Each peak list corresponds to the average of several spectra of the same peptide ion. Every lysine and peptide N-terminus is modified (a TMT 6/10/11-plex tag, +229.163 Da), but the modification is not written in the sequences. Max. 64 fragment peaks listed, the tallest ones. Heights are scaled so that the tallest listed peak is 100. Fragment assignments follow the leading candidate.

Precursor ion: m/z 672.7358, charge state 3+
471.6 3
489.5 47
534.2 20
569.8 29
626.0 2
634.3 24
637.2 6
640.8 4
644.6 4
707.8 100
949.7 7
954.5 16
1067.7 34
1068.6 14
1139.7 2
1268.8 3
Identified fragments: 489.5 y2 | 949.7 y6 | 954.5 b8 | 1067.7 b9 | 534.2 b9++ | 569.8 b10++ | 634.3 b11++ | 707.8 b12++ | 471.6 y2-H2O | 1068.6 b9 isotope
Assignment: GAALNAVQIAEM[Oxidation]LLK
Match probability: 0.60

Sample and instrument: This sample is of Zea mays origin. Fragmentation was carried out by CID. Fragment tolerance: 0.5 m/z.